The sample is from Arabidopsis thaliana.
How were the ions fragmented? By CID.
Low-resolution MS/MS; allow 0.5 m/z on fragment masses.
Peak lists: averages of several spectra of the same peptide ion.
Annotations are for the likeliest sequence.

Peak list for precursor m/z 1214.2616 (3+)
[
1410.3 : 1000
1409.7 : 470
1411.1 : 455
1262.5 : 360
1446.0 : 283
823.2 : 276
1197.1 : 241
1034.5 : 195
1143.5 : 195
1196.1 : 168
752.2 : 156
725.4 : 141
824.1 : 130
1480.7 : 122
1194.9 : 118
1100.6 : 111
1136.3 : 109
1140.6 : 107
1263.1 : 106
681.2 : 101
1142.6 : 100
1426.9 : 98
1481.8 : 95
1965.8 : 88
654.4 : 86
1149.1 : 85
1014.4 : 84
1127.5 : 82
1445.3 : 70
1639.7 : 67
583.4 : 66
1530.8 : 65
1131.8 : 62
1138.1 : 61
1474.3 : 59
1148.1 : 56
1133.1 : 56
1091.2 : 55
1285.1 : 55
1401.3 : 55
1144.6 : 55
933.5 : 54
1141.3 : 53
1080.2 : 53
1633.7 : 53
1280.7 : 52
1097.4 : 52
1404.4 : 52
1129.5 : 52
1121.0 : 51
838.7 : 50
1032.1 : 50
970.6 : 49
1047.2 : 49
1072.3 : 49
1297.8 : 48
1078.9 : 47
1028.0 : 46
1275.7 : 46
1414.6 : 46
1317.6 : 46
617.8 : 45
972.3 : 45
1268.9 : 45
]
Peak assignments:
| m/z | ion |
|---|---|
| 681.2 | b_6 |
| 725.4 | y_13 2+ or b_8-H3PO4 |
| 752.2 | b_7 |
| 823.2 | b_8 |
| 824.1 | b_8 isotope |
| 1032.1 | b_21 2+ |
| 1080.2 | y_20 2+ |
| 1100.6 | b_11-H2O |
| 1262.5 | y_24 2+ |
| 1409.7 | y_27 2+ |
| 1445.3 | y_28 2+ |
| 1480.7 | y_29 2+ |
| 1633.7 | b_32 2+ |
| 1965.8 | b_20 |
Suggested sequence: [+42.0106]-S[+79.9663]GDEAVAAPVVPPVAEAAVIPEDMDVSTALELTVR (confidence 60%)